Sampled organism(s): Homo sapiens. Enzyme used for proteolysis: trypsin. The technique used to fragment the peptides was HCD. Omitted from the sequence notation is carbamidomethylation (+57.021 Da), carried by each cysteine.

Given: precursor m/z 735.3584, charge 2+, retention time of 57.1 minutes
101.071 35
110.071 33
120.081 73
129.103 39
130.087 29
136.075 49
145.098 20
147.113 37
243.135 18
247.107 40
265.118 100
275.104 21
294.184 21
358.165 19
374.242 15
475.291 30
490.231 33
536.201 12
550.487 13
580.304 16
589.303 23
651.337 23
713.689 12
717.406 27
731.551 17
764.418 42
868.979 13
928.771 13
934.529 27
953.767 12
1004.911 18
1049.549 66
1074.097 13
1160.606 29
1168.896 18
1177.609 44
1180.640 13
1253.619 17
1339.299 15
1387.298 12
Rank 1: (+42.01)-SYQDAVLEDIFK [99%]
Mods: acetylation on the N-terminus
Chemical formula: C67H100N14O23
Precursor mass error: -4.3 ppm
Cleavages seen: 7 of 11
Stretches of unproven order: S1-Y2, A5-V6, E8-I10
Fragment assignments: 147.113 [y1]; 294.184 [y2]; 651.337 [y5]; 764.418 [y6]; 934.529 [y8]; 1049.549 [y9]; 1177.609 [y10]; 589.303 [y10(2+)]; 536.201 [b4]; 129.103 [y1-H2O]; 130.087 [y1-NH3]; 1160.606 [y10-NH3]; 580.304 [y10-H2O(2+)]; 275.104 [b2-H2O]; 265.118 [a2]; 243.135 [internal-LE]; 101.071 [Q immonium]; 120.081 [F immonium]; 136.075 [Y immonium]